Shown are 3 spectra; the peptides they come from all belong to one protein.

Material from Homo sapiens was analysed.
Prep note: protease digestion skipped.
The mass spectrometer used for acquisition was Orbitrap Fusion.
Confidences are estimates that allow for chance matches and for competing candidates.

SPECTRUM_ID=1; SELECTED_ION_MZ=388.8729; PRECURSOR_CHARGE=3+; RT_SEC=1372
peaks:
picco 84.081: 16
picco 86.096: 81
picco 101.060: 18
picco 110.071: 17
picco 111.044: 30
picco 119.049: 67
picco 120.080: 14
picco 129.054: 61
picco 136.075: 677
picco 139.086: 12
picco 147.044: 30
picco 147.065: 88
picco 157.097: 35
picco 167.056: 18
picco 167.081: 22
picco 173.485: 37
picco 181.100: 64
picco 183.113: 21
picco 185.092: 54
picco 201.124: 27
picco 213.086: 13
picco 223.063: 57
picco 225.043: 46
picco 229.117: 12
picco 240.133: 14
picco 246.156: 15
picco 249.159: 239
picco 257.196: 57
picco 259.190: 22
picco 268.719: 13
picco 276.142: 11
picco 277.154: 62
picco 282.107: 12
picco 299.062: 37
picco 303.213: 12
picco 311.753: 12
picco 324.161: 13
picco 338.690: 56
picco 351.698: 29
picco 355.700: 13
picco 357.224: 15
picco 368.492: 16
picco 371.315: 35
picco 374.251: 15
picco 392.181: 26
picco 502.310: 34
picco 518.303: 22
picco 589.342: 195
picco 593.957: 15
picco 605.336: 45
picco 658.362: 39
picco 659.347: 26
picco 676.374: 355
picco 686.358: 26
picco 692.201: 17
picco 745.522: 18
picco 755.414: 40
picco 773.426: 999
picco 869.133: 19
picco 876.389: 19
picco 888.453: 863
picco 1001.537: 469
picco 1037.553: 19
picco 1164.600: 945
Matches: {"YLDPSSQKRA": "99%"}
Explained peaks: 84.081 -> immonium K-NH3; 86.096 -> immonium L/I; 136.075 -> immonium Y; 157.097 -> internal-PS-CO; 167.081 -> internal-PS-H2O; 185.092 -> internal-PS; 201.124 -> internal-LD-CO; 213.086 -> internal-DP; 229.117 -> internal-LD; 246.156 -> y2+; 249.159 -> a2+; 277.154 -> b2+; 338.690 -> y6++; 357.224 -> y3-NH3+; 374.251 -> y3+; 392.181 -> b3+; 502.310 -> y4+; 589.342 -> y5+; 658.362 -> y6-H2O+; 659.347 -> y6-NH3+; 676.374 -> y6+; 755.414 -> y7-H2O+; 773.426 -> y7+; 888.453 -> y8+; 1001.537 -> y9+; 1164.600 -> parent+

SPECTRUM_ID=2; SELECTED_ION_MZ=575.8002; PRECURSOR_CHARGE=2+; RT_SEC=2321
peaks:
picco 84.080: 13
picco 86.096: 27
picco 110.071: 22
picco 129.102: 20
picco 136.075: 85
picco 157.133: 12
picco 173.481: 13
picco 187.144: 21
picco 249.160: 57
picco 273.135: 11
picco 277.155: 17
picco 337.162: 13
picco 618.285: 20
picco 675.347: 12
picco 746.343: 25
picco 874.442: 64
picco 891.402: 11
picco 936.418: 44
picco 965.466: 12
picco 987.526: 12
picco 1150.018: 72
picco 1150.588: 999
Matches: {"YLAQHYDKI": "99%"}
Explained peaks: 84.080 -> immonium K-NH3; 86.096 -> immonium L/I; 110.071 -> immonium H; 136.075 -> immonium Y; 249.160 -> a2+; 277.155 -> b2+; 675.347 -> y5+; 874.442 -> y7+; 891.402 -> b7+; 987.526 -> y8+; 1150.588 -> parent+

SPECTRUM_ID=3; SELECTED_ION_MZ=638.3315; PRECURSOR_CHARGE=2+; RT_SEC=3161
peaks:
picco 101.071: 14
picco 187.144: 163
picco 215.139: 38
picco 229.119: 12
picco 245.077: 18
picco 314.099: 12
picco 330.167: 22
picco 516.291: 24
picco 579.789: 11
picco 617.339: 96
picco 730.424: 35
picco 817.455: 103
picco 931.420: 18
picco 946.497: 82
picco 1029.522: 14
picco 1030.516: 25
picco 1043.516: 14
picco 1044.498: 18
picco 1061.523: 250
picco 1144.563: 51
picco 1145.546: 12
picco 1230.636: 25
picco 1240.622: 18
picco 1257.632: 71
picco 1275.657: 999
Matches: {"TLDESLTNRNL": "99%"}
Explained peaks: 187.144 -> a2+; 215.139 -> b2+; 229.119 -> y2-NH3+; 245.077 -> internal-DE; 330.167 -> b3+; 516.291 -> y4+; 617.339 -> y5+; 730.424 -> y6+; 817.455 -> y7+; 946.497 -> y8+; 1030.516 -> b9+; 1043.516 -> y9-H2O+; 1044.498 -> y9-NH3+; 1061.523 -> y9+; 1144.563 -> b10+; 1275.657 -> parent+

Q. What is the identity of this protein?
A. N-alpha-acetyltransferase 15, NatA auxiliary subunit (NAA15, Q9BXJ9).

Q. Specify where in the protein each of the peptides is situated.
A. YLAQHYDKI (379-387), YLDPSSQKRA (774-783), TLDESLTNRNL (789-799).

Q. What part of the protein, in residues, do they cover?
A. Coverage: 30 of 866 residues, 3%.